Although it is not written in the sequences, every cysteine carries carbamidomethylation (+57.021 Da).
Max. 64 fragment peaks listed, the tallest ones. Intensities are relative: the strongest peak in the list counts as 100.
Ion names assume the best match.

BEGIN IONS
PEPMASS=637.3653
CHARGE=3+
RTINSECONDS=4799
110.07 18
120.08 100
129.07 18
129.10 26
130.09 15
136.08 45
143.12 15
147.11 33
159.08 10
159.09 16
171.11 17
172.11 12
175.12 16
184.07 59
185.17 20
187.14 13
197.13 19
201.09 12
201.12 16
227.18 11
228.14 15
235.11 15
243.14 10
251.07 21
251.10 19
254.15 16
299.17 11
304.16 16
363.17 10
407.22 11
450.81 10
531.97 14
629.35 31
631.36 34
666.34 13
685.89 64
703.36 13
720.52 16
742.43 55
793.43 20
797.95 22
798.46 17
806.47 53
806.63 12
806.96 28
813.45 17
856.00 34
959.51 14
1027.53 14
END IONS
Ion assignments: 175.12 (y1 +R); 304.16 (y2 +E); 629.35 (y10++); 685.89 (y11++ +L); 742.43 (y12++ +I); 806.47 (y13++ +Q); 856.00 (y14++ +V); 299.17 (b3 +QAV); 797.95 (y13-NH3++); 172.11 (a2); 631.36 (parent-H2O+++)
Match: QAVQILQQVTVRLEER
Estimated confidence: 90%
Modifications: none
Error: -0.2 ppm
Explained intensity: 31%
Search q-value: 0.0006
Measured neutral mass: 1909.074 Da
Order not fixed by the main ion series: Q1-A2, Q7-E14

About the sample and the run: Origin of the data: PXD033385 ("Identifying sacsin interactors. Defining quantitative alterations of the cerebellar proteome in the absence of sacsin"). The study covers Homo sapiens and Mus musculus. The sample: strain: C57BL/6; material: cerebellum; genotype: Sacs knockout; extract: whole tissue lysate (8 M urea); method: Orbitrap Exploris 480. Digestion enzyme: trypsin. Method used for fragmentation: HCD.